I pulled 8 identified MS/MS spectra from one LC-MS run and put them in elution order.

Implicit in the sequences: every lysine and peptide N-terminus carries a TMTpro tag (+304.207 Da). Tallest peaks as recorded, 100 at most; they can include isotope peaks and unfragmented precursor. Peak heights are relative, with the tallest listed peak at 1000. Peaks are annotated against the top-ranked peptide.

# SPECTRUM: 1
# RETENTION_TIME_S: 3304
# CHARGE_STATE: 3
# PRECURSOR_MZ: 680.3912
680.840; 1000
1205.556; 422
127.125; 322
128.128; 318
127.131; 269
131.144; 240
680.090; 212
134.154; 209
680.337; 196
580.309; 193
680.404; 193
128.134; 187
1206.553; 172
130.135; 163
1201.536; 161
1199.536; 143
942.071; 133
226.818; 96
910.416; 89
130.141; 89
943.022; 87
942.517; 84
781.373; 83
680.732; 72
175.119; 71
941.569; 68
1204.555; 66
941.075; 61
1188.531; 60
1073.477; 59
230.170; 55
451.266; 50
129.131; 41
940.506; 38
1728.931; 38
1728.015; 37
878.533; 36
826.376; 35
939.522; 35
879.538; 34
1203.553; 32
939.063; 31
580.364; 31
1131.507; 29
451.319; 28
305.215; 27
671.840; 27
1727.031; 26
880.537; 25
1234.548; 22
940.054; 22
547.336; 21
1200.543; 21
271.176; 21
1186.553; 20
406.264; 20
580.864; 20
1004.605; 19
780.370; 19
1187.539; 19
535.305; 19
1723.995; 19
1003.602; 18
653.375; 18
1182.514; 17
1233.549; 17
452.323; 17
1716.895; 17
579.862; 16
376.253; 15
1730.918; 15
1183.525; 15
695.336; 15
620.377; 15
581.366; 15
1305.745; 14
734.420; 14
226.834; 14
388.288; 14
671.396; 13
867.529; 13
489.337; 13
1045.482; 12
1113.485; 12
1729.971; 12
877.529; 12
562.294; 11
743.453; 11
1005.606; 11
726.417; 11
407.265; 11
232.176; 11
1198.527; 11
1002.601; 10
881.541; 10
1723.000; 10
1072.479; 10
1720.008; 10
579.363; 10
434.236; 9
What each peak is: y1 (175.119), y5 (562.294), y7^2 (547.336), y9 (1305.745), y9^2 (653.375), b1 (376.253), b2 (489.337), b3 (620.377), b4 (734.420), intact tag (305.215), reporter ion (127.125), reporter ion (127.131), reporter ion (128.128), reporter ion (128.134), reporter ion (129.131), reporter ion (130.135), reporter ion (130.141), reporter ion (131.144), reporter ion (134.154)
Proposed sequence: ALMNPDKVSQATR 0.90
Modifications: only the fixed ones
Formula: C75[13C]14H153N21[15N]4O26S
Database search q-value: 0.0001
Order taken from the database: P5-D6, K7-V8, S9-T12
Apparently also in the isolation window: TEMDEYIR [z=2] - y3 (451.266), b2 (535.305), y4 (580.309), y5 (695.336), b4 (781.373), y6 (826.376), b5 (910.416), b6 (1073.477)

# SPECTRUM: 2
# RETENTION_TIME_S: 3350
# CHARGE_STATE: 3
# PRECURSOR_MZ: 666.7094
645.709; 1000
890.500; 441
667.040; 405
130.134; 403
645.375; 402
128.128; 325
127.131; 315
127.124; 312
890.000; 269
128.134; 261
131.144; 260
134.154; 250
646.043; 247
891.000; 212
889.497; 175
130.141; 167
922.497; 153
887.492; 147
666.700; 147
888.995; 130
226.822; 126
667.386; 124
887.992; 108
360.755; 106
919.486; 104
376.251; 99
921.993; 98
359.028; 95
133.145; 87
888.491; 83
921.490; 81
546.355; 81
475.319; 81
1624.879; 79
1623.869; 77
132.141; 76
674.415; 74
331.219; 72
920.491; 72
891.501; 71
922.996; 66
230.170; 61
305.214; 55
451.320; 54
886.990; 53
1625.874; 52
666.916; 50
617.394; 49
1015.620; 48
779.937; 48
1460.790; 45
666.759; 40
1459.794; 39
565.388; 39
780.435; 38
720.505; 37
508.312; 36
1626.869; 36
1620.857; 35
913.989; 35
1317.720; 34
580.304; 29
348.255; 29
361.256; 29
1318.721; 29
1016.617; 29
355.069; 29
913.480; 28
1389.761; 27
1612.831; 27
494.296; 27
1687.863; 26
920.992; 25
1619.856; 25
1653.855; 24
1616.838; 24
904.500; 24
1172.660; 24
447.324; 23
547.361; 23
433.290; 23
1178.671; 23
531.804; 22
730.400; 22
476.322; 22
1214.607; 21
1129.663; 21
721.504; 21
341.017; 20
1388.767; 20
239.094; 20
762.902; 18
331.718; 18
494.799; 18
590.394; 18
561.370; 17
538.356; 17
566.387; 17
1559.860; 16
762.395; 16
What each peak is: y3 (720.505), y3^2 (360.755), y11^2 (762.395), b1 (376.251), b2 (475.319), b3 (546.355), b4 (617.394), b5 (674.415), b7 (919.486), y2-NH3 (590.394), y6-CH4SO (1015.620), y6-NH3^2 (531.804), y7-CH4SO (1129.663), y9-CH4SO (1317.720), y10-CH4SO (1388.767), y11-CH4SO (1459.794), y11-CH4SO^2 (730.400), b10-CH4SO (1214.607), a1 (348.255), a2 (447.324), a7 (891.501), precursor-CH4SO^3 (645.375), intact tag (305.214), reporter ion (127.124), reporter ion (127.131), reporter ion (128.128), reporter ion (128.134), reporter ion (130.134), reporter ion (130.141), reporter ion (131.144), reporter ion (132.141), reporter ion (133.145), reporter ion (134.154), y3^2+i (361.256), b2+i (476.322), b3+i (547.361), y3+i (721.504), y11^2+i (762.902), b7+i (920.491), b7+2i (921.490), y6-CH4SO+i (1016.617), y9-CH4SO+i (1318.721), y10-CH4SO+i (1389.761), y11-CH4SO+i (1460.790)
Proposed sequence: AVAAGMNPM(ox)DLKR 0.85; or another sequence or form 0.15
Modifications: oxidation on M9
Formula: C73[13C]14H150N20[15N]4O24S2
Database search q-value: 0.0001
Order taken from the database: M6-N7, P8-D10, L11-R13

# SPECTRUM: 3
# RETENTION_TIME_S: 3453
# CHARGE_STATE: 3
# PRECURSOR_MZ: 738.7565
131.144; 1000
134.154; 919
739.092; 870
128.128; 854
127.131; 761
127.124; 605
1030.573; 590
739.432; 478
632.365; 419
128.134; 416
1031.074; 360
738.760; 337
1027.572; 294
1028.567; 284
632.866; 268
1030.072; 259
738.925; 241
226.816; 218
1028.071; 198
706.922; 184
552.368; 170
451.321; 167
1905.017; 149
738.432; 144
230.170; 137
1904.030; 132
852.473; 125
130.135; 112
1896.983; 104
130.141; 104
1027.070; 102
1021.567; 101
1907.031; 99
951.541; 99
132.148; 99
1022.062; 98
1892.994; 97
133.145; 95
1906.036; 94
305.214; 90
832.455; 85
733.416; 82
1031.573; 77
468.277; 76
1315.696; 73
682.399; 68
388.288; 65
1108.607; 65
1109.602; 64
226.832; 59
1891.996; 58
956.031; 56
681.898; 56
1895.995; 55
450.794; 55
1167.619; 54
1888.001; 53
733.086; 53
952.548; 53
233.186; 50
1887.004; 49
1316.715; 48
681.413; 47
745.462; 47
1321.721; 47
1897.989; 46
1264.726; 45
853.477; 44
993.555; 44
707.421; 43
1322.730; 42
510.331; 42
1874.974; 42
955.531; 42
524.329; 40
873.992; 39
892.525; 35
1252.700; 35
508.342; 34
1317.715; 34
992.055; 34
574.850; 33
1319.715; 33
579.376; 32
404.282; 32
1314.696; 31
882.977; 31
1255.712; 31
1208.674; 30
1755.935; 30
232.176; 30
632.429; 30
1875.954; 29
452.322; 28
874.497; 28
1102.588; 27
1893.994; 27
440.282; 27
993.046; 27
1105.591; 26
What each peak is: y1 (451.321), y2 (552.368), y3 (681.413), y5 (852.473), y6 (951.541), y8 (1167.619), y9 (1314.696), y10^2 (873.992), b1 (468.277), b2^2 (450.794), b3^2 (524.329), b4^2 (574.850), b5^2 (632.365), b6^2 (681.898), a1 (440.282), precursor-NH3^3 (733.086), precursor^3 (738.760), intact tag (305.214), reporter ion (127.124), reporter ion (127.131), reporter ion (128.128), reporter ion (128.134), reporter ion (130.135), reporter ion (130.141), reporter ion (131.144), reporter ion (132.148), reporter ion (133.145), reporter ion (134.154), y1+i (452.322), b5^2+i (632.866), b6^2+i (682.399), precursor-NH3^3+i (733.416), precursor^3+i (739.092), precursor^3+2i (739.432), y5+i (853.477), y10^2+i (874.497), y6+i (952.548)
Proposed sequence: YKFTDVNGETK 0.99
Modifications: only the fixed ones
Formula: C82[13C]21H163N17[15N]6O29
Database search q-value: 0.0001
Order taken from the database: N7-G8

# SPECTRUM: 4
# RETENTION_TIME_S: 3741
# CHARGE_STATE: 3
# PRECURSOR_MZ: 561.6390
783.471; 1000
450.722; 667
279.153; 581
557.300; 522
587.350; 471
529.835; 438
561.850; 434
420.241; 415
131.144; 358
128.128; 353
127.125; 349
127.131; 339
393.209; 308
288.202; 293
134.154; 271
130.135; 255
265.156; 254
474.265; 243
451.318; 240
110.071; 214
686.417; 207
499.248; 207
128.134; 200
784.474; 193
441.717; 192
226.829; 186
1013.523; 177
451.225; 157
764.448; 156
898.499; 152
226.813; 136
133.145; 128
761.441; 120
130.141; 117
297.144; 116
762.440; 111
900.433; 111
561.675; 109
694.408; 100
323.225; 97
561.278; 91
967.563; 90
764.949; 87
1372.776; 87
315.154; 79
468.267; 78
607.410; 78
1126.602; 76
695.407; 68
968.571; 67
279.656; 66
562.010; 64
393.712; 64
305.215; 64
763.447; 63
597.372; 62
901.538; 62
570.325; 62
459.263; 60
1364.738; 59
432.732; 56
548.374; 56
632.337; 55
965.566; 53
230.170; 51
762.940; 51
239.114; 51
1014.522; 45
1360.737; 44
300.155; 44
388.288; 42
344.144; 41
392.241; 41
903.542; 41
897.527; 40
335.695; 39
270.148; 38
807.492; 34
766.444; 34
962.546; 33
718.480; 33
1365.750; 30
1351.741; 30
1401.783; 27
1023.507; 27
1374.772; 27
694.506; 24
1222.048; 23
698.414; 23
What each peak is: y2 (288.202), y4 (474.265), y5 (587.350), y6 (686.417), y7 (783.471), y7^2 (392.241), y8 (898.499), y9 (1013.523), y10 (1126.602), y11^2 (632.337), b1 (420.241), b2 (557.300), b2^2 (279.153), b3^2 (335.695), b4^2 (393.209), b5 (900.433), b5^2 (450.722), b6^2 (499.248), y5-NH3 (570.325), y7-NH3 (766.444), b2-H2O^2 (270.148), b5-H2O^2 (441.717), IGE internal (300.155), LDD internal (344.144), immonium H (110.071), intact tag (305.215), reporter ion (127.125), reporter ion (127.131), reporter ion (128.128), reporter ion (128.134), reporter ion (130.135), reporter ion (130.141), reporter ion (131.144), reporter ion (133.145), reporter ion (134.154), b2^2+i (279.656), b4^2+i (393.712), b5^2+i (451.225), y7+i (784.474), y9+i (1014.522)
Proposed sequence: DHLDDPVIGELR 0.99
Modifications: only the fixed ones
Formula: C67[13C]7H120N18[15N]2O24
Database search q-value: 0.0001
Order taken from the database: G9-E10, L11-R12

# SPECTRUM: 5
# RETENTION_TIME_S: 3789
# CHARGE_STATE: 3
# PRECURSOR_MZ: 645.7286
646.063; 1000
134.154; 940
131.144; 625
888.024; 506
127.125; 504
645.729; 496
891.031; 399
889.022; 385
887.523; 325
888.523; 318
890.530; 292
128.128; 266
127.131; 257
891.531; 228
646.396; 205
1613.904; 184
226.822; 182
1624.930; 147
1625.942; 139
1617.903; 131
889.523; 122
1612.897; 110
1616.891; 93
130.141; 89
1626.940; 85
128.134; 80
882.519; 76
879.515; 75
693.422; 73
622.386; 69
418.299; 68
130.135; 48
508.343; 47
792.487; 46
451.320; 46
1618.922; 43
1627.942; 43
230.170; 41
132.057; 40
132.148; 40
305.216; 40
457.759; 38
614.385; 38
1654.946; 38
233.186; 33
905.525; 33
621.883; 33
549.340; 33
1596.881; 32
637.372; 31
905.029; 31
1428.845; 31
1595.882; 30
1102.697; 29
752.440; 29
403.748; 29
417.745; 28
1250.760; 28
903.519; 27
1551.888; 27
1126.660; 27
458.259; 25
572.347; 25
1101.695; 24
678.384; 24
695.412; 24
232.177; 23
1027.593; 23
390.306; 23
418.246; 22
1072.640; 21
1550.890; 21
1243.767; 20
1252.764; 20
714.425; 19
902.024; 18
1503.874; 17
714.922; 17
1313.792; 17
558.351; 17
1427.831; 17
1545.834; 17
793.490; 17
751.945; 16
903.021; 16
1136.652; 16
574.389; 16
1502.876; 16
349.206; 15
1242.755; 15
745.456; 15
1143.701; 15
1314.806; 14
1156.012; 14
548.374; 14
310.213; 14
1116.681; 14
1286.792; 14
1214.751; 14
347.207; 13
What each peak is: y1 (451.320), y2 (508.343), y3 (622.386), y4 (693.422), y5 (792.487), y8 (1101.695), b1 (418.299), b2 (549.340), b3 (678.384), b4^2 (417.745), b7 (1143.701), b7^2 (572.347), b8 (1242.755), b8^2 (621.883), b9 (1313.792), b10 (1427.831), b10^2 (714.425), b5-NH3^2 (457.759), b6-NH3 (1027.593), b7-NH3 (1126.660), a1 (390.306), precursor^3 (645.729), intact tag (305.216), reporter ion (127.125), reporter ion (127.131), reporter ion (128.128), reporter ion (128.134), reporter ion (130.135), reporter ion (130.141), reporter ion (131.144), reporter ion (132.148), reporter ion (134.154), b4^2+i (418.246), b5-NH3^2+i (458.259), precursor^3+i (646.063), precursor^3+2i (646.396), b10^2+i (714.922), y5+i (793.490), y8+i (1102.697), b8+i (1243.767), b9+i (1314.806)
Proposed sequence: LMERPIVVANGK 0.99
Modifications: only the fixed ones
Formula: C74[13C]14H153N19[15N]4O22S
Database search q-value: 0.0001
Order taken from the database: P5-V7

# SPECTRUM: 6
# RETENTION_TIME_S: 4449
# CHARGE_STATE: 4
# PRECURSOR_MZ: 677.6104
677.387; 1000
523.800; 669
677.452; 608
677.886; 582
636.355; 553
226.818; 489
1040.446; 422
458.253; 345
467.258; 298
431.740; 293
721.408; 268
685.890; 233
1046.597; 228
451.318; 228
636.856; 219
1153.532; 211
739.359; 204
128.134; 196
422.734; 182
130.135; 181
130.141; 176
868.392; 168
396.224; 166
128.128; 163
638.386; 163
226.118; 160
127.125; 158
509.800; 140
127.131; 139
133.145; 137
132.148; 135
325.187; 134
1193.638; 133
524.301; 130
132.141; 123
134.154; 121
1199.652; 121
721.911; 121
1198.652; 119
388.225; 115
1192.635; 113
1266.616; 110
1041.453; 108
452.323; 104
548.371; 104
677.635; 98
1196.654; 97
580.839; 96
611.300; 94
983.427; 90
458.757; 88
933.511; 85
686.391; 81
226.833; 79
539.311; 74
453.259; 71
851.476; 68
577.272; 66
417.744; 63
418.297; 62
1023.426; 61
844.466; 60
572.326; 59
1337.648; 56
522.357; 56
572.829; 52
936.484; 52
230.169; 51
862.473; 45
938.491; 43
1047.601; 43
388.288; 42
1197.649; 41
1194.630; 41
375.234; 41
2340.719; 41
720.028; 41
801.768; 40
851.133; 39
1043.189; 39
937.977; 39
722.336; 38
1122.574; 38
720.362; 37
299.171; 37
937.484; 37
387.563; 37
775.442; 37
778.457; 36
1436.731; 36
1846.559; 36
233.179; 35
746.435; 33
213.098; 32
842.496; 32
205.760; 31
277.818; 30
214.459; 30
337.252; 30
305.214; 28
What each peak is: y5 (611.300), y7 (739.359), y8 (868.392), y9 (983.427), y10 (1040.446), y11 (1153.532), y11^2 (577.272), y12 (1266.616), y13 (1337.648), y14 (1436.731), b2 (539.311), b3 (638.386), b4 (775.442), b4^2 (388.225), b5 (862.473), b5^2 (431.740), b6 (933.511), b6^2 (467.258), b7 (1046.597), b7^2 (523.800), b8^2 (572.326), b9^2 (636.355), b10^2 (685.890), b11^2 (721.408), y7-NH3 (722.336), y10-NH3 (1023.426), b5-H2O (844.466), b5-H2O^2 (422.734), b6-H2O^2 (458.253), PQ internal (226.118), QVA internal (299.171), PQV internal (325.187), PQVA internal (396.224), intact tag (305.214), reporter ion (127.125), reporter ion (127.131), reporter ion (128.128), reporter ion (128.134), reporter ion (130.135), reporter ion (130.141), reporter ion (132.141), reporter ion (132.148), reporter ion (133.145), reporter ion (134.154), b6-H2O^2+i (458.757), b7^2+i (524.301), b8^2+i (572.829), b9^2+i (636.856), b10^2+i (686.391), b11^2+i (721.911), y10+i (1041.453), b7+i (1047.601)
Proposed sequence: FSVHSALPQVALLGDEGAANHNR 0.99
Modifications: only the fixed ones
Formula: C112[13C]7H188N34[15N]2O36
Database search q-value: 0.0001
Order taken from the database: F1-S2, G17-A18, A19-R23

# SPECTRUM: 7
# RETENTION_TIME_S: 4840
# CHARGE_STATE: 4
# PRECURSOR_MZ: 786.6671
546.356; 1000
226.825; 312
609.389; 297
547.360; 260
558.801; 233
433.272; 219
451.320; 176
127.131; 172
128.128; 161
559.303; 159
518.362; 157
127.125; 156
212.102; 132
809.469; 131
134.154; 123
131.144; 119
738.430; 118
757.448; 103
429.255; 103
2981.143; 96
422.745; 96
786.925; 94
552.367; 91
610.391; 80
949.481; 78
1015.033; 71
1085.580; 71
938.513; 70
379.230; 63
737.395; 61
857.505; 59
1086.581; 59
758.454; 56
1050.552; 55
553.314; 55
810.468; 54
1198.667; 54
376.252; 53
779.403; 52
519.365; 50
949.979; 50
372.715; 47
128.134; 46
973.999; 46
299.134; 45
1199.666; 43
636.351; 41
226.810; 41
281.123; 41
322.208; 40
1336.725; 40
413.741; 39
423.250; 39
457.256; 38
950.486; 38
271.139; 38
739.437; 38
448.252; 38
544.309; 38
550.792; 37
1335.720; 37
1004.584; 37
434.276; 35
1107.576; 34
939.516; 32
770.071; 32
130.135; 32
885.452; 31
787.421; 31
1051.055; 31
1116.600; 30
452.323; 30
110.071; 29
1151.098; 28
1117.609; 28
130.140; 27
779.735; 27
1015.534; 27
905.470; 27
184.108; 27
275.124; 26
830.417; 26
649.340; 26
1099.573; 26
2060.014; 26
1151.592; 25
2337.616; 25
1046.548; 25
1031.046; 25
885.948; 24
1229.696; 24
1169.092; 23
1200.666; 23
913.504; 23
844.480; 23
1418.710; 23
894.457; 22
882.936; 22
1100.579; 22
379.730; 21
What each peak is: y1 (451.320), y2 (552.367), y3 (609.389), y4 (738.430), y5 (809.469), y6 (938.513), y7 (1085.580), y8 (1198.667), y9 (1335.720), b1 (376.252), b2 (433.272), b3 (546.356), b5 (757.448), b6 (844.480), b9 (1116.600), b15^3 (649.340), y12-NH3^2 (885.452), y13-NH3^2 (949.481), b7-H2O (913.504), b9-NH3 (1099.573), a3 (518.362), PN-CO internal (184.108), PN internal (212.102), HH internal (275.124), PNS-H2O internal (281.123), PNS internal (299.134), immonium H (110.071), reporter ion (127.125), reporter ion (127.131), reporter ion (128.128), reporter ion (128.134), reporter ion (130.135), reporter ion (130.140), reporter ion (131.144), reporter ion (134.154), b2+i (434.276), y1+i (452.323), a3+i (519.365), b3+i (547.360), y3+i (610.391), y4+i (739.437), b5+i (758.454), y5+i (810.468), y12-NH3^2+i (885.948), y6+i (939.516), y13-NH3^2+i (949.979), y13-NH3^2+2i (950.486), y7+i (1086.581), b9-NH3+i (1100.579), b9+i (1117.609), y8+i (1199.666), y8+2i (1200.666), y9+i (1336.725)
Proposed sequence: AGLPNSSNALQQWHHLFEAEGTK 0.99
Modifications: only the fixed ones
Formula: C128[13C]14H217N35[15N]4O41
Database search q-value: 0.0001
Order taken from the database: P4-N5, S7-A9, L10-H14

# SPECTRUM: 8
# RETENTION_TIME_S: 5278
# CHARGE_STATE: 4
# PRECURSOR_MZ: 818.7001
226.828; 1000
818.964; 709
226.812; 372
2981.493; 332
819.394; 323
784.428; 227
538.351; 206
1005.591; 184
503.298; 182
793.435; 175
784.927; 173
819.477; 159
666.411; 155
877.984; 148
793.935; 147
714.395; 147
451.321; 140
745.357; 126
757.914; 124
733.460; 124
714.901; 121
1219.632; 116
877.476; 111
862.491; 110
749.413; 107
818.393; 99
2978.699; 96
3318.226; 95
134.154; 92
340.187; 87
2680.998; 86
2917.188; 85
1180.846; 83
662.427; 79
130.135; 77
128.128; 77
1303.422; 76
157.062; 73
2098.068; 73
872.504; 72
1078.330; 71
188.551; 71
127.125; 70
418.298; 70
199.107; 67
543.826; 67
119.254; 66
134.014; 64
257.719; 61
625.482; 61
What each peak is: y1 (451.321), y2 (538.351), y3 (666.411), y6 (1005.591), y6^2 (503.298), b1 (418.298), b11^2 (714.395), b12^2 (757.914), b13^2 (793.435), b15^2 (877.476), b12-NH3^2 (749.413), b13-H2O^2 (784.428), IEP internal (340.187), reporter ion (127.125), reporter ion (128.128), reporter ion (130.135), reporter ion (134.154), b11^2+i (714.901), b13-H2O^2+i (784.927), b13^2+i (793.935), b15^2+i (877.984)
Proposed sequence: LGFAIAHALDNSAPAVDGIEPELQSK 0.90
Modifications: only the fixed ones
Formula: C134[13C]14H237N33[15N]4O45
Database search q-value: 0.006
Order taken from the database: G2-N11, P14-A15, V16-E20, P21-L23

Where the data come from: Digestion was done with trypsin. Instrument used: Orbitrap Fusion Lumos.